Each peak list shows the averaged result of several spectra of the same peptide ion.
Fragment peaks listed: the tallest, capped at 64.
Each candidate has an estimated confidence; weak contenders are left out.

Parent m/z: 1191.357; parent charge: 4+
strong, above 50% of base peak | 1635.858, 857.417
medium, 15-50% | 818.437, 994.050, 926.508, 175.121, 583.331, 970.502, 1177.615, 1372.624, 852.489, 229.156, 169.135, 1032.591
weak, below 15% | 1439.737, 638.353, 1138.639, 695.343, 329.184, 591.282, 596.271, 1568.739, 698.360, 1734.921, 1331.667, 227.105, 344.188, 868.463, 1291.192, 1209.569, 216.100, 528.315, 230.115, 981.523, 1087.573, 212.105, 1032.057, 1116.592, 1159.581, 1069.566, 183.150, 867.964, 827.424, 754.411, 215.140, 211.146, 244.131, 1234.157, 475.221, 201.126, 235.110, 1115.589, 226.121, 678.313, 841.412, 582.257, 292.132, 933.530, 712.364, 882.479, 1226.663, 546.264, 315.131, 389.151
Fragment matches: {"175.121": "y1", "235.110": "b2", "244.131": "y4-NH3^2+", "315.131": "int(AEN)", "329.184": "int(TNL)", "389.151": "int(MAAD)", "475.221": "int(DYPV)", "583.331": "int(PVLMAA)", "591.282": "b5", "818.437": "y14^2+", "867.964": "y15^2+", "868.463": "y15^2+ isotope", "882.479": "y7", "981.523": "y17^2+", "1032.057": "y18^2+", "1087.573": "y19-NH3^2+", "1138.639": "y9", "1177.615": "y20^2+", "1209.569": "b11", "1234.157": "y21^2+", "1372.624": "b12", "1439.737": "y12", "1568.739": "b14", "1635.858": "y14", "1734.921": "y15"}
Proposed peptide: YAENIN[Deamidated]AGLFDYPVLMAADILLYQTNLVPVGEDQKQHLELSR
Estimated confidence: moderate, 75%
Next best: YAEN[Deamidated]INAGLFDYPVLMAADILLYQTNLVPVGEDQKQHLELSR (very low, 15%)
The doubt is over which residue is modified.
Taxon: Escherichia coli

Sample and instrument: The sample was taken from Escherichia coli. Note that fragmentation was by HCD.